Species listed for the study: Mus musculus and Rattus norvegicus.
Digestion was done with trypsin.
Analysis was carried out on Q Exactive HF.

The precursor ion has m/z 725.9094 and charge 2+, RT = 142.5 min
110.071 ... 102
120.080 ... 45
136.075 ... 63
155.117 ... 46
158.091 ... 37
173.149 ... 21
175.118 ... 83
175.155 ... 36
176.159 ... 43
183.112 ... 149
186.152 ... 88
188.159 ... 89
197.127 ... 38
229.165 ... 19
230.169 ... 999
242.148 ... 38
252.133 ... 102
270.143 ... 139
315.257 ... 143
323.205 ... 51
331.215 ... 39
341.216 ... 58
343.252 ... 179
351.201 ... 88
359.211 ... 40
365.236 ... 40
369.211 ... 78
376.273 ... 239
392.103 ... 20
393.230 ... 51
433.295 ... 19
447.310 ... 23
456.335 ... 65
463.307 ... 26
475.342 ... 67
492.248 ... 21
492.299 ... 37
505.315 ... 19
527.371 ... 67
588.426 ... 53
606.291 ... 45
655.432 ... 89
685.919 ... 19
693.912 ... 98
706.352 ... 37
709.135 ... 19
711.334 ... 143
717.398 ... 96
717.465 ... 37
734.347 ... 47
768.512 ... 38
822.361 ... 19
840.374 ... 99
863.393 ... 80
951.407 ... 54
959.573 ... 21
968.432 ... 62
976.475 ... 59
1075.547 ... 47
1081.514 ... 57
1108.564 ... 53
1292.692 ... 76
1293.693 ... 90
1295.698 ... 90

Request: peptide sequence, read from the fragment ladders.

The precursor's neutral mass is 1449.804 Da, given m/z 725.9094 and charge 2+.

From a start of water plus a proton (19.018), the y ions read from the C-terminal end:
y1 376.273: +357.255 = K(+229.16)
y2 475.342: +99.069 = V
y3 588.426: +113.084 = L/I
y4 717.465: +129.039 = E
y6 959.573: +242.108 = a gap that may be E + L/I, or N + Q (this step gives no order)
y7 1108.564: +148.991 = C(+45.99)
What is left from the last y ion to MH+: 342.25 = L/I with the terminal +229.16

b series, N-terminal residue first, counted from a proton (1.007):
b1 343.252: +342.245 = L/I with the terminal +229.16
b2 492.248: +148.996 = C(+45.99)
b3 606.291: +114.043 = N
b4 734.347: +128.056 = Q
b5 863.393: +129.046 = E
b6 976.475: +113.082 = L/I
b7 1075.547: +99.072 = V
From the final b ion to the full peptide (MH+, water subtracted): 357.25 = K(+229.16)

[+229.1629]-IC[+45.9877]NQEIVK[+229.1629] matches; calculated mass 1449.809 Da. These steps cannot tell L from I.

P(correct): 99%
Marked peaks: 376.273 [y1], 475.342 [y2], 588.426 [y3], 717.465 [y4], 959.573 [y6], 1108.564 [y7], 343.252 [b1], 492.248 [b2], 606.291 [b3], 734.347 [b4], 863.393 [b5], 976.475 [b6], 1075.547 [b7], 315.257 [a1], 706.352 [a4], 717.398 [precursor-NH3 2+], 392.103 [internal C[+45.9877]NQ], 230.169 [cleaved tag]